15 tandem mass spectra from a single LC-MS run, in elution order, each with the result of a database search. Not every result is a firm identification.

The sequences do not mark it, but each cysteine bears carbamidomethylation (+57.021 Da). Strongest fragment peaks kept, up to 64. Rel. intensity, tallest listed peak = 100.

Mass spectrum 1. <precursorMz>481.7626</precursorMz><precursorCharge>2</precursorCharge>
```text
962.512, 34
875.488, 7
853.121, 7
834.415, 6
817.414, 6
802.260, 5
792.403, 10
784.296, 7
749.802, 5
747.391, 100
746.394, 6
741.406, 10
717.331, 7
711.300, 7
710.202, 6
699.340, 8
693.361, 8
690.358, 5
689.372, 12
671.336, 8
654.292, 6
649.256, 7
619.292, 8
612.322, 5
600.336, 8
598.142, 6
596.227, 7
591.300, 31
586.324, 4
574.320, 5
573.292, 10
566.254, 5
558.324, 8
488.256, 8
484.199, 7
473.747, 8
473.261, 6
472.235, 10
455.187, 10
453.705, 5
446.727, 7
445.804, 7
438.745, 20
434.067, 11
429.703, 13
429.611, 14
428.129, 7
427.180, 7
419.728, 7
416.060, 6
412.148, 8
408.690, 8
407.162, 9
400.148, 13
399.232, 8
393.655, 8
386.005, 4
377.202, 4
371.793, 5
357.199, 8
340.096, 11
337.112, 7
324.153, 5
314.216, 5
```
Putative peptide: SKGVDVTEK (confidence 0.99)
Elemental formula: C40H71N11O16
Peak labels:
ion	m/z
y7	747.391
prec	962.512
y5	591.300
y5-H2O	573.292
a6	558.324
y8	875.488
y6	690.358
b6	586.324
y3	377.202

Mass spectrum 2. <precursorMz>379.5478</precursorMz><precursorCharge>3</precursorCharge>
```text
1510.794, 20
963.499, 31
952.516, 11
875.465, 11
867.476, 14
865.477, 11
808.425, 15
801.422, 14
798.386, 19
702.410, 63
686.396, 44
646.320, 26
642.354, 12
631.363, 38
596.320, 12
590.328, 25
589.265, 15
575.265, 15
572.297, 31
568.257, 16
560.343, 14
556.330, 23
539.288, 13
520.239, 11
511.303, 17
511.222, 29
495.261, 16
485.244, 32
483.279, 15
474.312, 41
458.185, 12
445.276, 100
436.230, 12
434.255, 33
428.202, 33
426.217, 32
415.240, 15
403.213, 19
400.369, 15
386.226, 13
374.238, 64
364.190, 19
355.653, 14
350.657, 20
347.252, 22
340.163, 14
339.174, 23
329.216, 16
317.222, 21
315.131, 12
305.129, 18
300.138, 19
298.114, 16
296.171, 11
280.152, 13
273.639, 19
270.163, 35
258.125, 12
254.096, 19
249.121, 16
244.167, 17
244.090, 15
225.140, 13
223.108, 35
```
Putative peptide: LASYIDQAKK (confidence 0.90)
Elemental formula: C51H85N13O16
Peak labels:
ion	m/z
y6	702.410
y4	474.312
y5-NH3	572.297
a3	244.167
y3-NH3	329.216
y8	952.516
y7	865.477

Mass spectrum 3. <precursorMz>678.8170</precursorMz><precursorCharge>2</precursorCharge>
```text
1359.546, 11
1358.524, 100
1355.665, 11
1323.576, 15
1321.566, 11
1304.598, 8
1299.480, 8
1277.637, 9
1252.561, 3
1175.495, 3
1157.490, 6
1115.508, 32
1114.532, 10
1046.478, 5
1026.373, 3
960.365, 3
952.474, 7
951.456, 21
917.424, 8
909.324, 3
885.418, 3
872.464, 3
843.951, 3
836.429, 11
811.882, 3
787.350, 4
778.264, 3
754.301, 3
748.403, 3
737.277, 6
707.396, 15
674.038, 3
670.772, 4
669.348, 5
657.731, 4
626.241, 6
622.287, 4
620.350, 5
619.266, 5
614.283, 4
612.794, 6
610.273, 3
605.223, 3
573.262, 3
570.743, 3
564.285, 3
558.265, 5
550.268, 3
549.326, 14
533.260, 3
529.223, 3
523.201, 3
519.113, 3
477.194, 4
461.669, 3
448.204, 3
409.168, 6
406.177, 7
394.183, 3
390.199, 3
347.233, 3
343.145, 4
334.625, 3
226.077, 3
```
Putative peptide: NQYDESATTSIK (confidence 0.99)
Elemental formula: C56H89N15O24
Peak labels:
ion	m/z
y9	951.456
y7	707.396
y5	549.326
y8	836.429
y10	1114.532
b3	406.177
y11-H2O^2	612.794
b6	737.277
y6	620.350
y3	347.233

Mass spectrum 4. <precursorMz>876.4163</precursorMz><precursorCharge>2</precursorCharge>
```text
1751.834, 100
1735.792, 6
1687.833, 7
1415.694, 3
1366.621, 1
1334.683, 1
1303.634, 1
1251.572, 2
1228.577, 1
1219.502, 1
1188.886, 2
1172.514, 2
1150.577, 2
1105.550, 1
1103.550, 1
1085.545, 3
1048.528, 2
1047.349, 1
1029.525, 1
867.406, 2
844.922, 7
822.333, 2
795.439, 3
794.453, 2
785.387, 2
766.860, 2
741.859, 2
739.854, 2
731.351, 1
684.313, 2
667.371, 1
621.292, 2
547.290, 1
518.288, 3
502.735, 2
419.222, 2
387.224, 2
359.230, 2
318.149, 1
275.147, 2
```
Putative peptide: TTAIDM[Oxidation]GDHYLVNGTK (confidence 0.90)
Elemental formula: C74H118N20O27S
Peak labels:
ion	m/z
prec	1751.834
y5	518.288
y10-H2O	1085.545
y4	419.222
b4	387.224
y14-NH3^2	766.860
a4	359.230
y13^2	739.854
y7	794.453
prec-H2O^2	867.406
y10	1103.550
y13-NH3^2	731.351

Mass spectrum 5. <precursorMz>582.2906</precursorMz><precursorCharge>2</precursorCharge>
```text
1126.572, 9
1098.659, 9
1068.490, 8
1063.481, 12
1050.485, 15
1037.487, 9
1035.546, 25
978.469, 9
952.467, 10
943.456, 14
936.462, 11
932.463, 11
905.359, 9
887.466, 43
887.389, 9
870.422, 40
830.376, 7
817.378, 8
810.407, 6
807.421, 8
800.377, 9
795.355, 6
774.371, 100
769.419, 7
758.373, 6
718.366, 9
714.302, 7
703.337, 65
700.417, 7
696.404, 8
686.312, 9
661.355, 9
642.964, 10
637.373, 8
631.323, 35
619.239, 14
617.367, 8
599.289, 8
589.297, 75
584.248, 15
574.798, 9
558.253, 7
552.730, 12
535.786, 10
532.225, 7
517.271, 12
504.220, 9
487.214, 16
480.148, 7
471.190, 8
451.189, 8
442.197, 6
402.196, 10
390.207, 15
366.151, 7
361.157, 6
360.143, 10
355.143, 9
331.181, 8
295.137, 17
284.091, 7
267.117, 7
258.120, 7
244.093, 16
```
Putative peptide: EFLANPTESR (confidence 0.90)
Elemental formula: C50H78N14O18
Peak labels:
ion	m/z
y7	774.371
y5	589.297
y6	703.337
y8	887.466
y8-NH3	870.422
b3	390.207
y6-NH3	686.312
b5-NH3	558.253
internal NPTE	442.197

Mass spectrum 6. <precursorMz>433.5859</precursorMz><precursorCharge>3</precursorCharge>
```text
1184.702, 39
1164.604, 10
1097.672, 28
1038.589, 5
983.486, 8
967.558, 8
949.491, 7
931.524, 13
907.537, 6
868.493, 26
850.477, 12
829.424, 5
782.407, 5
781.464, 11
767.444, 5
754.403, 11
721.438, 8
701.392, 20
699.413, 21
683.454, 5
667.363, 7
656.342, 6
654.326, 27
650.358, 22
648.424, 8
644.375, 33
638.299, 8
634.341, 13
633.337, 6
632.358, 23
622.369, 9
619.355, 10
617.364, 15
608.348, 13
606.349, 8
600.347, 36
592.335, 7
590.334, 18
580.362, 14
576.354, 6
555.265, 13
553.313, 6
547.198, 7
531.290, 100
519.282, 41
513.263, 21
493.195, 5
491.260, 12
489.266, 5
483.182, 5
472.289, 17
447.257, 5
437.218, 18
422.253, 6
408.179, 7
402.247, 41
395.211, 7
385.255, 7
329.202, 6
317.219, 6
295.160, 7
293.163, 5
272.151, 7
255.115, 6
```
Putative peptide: NSLRPVLSDVAK (confidence 0.90)
Elemental formula: C56H99N17O18
Peak labels:
ion	m/z
y5	519.282
y11	1184.702
y10	1097.672
y6	632.358
b6-NH3	650.358
b8-NH3	850.477
y9-NH3	967.558
y3	317.219

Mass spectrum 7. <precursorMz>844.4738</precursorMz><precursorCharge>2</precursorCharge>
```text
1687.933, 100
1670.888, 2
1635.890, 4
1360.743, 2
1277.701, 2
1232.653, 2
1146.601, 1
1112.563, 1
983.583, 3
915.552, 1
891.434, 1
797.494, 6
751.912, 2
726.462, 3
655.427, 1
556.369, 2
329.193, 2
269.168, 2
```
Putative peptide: GKGAVEYWAAVVKPGR (confidence 0.90)
Elemental formula: C78H122N22O20
Peak labels:
ion	m/z
prec	1687.933
y8	797.494
y9	983.583
y7	726.462
y14^2	751.912
y3	329.193
b8	891.434
y6	655.427

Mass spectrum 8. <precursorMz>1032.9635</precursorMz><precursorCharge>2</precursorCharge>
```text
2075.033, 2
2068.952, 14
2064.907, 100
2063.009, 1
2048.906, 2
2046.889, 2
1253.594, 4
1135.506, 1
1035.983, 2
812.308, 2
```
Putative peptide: FSSSCGWPSFFEQENKK (confidence 0.60)
Peak labels:
ion	m/z
prec	2064.907
y10	1253.594
b7	812.308

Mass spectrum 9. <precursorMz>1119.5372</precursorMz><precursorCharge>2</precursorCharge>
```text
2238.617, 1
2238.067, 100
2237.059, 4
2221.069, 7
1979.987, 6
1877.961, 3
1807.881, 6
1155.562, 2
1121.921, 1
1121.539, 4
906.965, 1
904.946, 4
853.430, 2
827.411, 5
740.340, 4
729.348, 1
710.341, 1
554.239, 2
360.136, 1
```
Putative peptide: EETAPSLVQETEAISVEDYK (confidence 0.90)
Elemental formula: C96H152N22O39
Peak labels:
ion	m/z
y16	1807.881
y18	1979.987
b8	827.411
y6	740.340
y4	554.239
y7	853.430
b3	360.136
b7-H2O	710.341

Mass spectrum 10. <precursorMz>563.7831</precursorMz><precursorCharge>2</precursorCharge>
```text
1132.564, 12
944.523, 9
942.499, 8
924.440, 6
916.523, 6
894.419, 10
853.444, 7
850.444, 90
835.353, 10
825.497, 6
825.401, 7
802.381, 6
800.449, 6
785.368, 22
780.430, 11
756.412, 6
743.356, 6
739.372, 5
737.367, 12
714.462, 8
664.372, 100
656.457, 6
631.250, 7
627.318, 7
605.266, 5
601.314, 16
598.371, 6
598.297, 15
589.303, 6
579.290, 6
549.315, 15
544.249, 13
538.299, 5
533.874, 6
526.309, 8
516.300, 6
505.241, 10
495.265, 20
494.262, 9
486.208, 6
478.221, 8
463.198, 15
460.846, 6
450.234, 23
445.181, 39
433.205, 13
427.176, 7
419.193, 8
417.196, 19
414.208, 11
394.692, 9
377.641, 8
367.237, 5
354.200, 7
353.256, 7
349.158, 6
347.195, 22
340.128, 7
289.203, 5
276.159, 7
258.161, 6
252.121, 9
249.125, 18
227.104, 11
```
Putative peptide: EFWVAFAEK (confidence 0.99)
Elemental formula: C56H75N11O14
Peak labels:
ion	m/z
y6	664.372
y7	850.444
b3-H2O	445.181
y3	347.195
a2	249.125
b3	463.198
b4-H2O	544.249
y4	494.262
internal AFAE	419.193
y2	276.159

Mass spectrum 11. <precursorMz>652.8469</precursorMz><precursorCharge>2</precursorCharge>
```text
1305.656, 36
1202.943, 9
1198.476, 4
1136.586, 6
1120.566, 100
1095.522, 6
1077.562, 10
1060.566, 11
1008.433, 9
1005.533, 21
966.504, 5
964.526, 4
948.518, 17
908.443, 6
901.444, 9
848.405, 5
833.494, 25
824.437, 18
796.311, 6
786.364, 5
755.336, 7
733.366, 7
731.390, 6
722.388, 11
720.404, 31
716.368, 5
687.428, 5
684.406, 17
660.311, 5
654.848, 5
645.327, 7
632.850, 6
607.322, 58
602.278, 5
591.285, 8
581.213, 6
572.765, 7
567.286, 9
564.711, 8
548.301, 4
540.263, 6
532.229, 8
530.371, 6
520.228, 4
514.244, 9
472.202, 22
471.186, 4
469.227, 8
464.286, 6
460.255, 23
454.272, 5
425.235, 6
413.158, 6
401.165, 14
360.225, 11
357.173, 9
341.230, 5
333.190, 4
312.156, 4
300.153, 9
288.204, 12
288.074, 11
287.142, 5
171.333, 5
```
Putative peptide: AIDGDLIFGDIR (confidence 0.99)
Elemental formula: C58H93N15O19
Peak labels:
ion	m/z
y10	1120.566
y5	607.322
y6	720.404
y7	833.494
y4	460.255
b5	472.202
y9	1005.533
y8	948.518
internal IDGD	401.165
y2	288.204
b6-H2O	567.286
b3	300.153
b4	357.173

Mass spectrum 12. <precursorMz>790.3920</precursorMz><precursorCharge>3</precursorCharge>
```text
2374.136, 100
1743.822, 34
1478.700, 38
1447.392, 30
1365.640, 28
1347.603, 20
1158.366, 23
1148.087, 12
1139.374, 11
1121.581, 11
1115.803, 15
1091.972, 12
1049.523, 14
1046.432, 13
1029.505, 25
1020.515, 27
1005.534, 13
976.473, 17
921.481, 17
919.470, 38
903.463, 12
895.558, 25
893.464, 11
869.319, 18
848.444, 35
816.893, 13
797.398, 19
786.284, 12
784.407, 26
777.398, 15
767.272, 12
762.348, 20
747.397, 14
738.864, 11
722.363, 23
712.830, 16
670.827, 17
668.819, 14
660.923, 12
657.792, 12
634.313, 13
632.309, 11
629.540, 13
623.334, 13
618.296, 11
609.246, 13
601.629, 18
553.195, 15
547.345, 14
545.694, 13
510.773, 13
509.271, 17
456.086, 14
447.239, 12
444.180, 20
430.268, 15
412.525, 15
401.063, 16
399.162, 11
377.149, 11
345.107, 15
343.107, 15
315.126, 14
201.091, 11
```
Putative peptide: FFAEDLGILDNNTADDAVTTVK (confidence 0.60)
Peak labels:
ion	m/z
y9	919.470
y8	848.444
y10	1020.515
y20-NH3^2	1029.505
b7-H2O	762.348
y4-H2O	430.268
y5	547.345
y10^2	510.773
y14^2	738.864

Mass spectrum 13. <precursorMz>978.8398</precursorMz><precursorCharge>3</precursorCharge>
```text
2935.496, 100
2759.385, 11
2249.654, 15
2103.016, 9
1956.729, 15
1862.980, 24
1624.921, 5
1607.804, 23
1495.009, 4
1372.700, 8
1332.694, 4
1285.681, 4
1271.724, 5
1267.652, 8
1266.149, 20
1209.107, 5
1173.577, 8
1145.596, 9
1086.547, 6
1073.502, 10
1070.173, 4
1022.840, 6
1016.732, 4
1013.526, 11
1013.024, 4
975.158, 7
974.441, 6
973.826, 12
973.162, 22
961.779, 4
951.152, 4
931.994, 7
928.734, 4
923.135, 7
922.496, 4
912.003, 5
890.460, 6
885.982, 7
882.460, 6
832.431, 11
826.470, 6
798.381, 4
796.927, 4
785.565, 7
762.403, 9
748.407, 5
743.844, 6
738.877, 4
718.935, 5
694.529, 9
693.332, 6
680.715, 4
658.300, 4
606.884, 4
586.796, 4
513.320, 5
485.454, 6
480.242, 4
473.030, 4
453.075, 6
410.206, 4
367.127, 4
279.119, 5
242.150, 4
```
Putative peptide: GLAYGGSLIRPEATGYGVVYFTDQMLR (confidence 0.90)
Elemental formula: C133H204N34O39S
Peak labels:
ion	m/z
prec-NH3^3	973.162
b17^2	832.431
y8	1073.502
y18	2103.016
b21^2	1086.547
y9^2	586.796
b3	242.150
b20^2	1013.024
b13	1285.681
b19-H2O^2	922.496

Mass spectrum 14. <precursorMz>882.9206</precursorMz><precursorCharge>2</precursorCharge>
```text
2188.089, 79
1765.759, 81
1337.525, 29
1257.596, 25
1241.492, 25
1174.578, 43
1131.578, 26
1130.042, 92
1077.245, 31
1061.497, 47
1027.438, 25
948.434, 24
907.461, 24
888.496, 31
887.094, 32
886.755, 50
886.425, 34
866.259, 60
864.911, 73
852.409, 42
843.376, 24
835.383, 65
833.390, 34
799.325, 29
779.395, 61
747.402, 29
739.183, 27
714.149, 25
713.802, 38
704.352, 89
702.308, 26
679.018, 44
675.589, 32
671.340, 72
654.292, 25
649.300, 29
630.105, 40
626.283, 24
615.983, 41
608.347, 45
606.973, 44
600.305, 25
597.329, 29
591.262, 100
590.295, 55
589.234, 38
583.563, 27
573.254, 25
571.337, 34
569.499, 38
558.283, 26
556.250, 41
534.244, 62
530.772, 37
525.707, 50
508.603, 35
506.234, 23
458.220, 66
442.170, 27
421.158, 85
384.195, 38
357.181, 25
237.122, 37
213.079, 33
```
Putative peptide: EIAFEESAAIITDNNK (confidence 0.90)
Elemental formula: C76H121N19O29
Peak labels:
ion	m/z
y5	591.262
y6	704.352
b10	1061.497
b11	1174.578
y8	888.496
b12-H2O	1257.596
y5-H2O	573.254
y3-H2O	357.181
b9	948.434

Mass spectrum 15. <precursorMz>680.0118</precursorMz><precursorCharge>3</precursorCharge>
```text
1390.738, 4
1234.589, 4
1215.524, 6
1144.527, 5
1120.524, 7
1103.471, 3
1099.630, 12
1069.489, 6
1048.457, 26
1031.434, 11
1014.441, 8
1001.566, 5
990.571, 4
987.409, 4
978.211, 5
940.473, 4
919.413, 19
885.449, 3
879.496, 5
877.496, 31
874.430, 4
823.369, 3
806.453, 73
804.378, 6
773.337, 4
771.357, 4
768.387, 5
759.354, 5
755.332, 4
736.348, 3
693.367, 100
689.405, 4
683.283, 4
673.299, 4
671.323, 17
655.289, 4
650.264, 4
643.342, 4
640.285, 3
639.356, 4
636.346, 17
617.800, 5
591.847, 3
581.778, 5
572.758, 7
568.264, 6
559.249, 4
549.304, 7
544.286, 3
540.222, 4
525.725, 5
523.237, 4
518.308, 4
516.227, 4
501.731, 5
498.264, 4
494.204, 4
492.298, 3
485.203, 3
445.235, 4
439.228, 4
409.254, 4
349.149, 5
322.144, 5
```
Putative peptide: FNSLNDLDEIALGSGFGLR (confidence 0.99)
Elemental formula: C90H140N24O30
Peak labels:
ion	m/z
y7	693.367
y8	806.453
y9	877.496
b9	1048.457
b8	919.413
y6	636.346
b9-NH3	1031.434
y5	549.304
b7	804.378
b3	349.149
b10-NH3	1144.527
b5-NH3	559.249
y10	990.571
b6-H2O	673.299
y4	492.298

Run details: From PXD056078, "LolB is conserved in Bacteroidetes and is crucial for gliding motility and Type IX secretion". Species: Flavobacterium johnsoniae. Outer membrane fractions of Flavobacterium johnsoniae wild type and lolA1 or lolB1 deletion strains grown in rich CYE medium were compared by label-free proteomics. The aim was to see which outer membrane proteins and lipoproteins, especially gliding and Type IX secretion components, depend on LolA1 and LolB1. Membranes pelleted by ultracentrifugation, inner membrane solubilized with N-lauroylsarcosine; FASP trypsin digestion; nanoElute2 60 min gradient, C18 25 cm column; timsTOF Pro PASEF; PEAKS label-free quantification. Enzyme: trypsin. The experiment used timsTOF Pro as its mass spectrometer.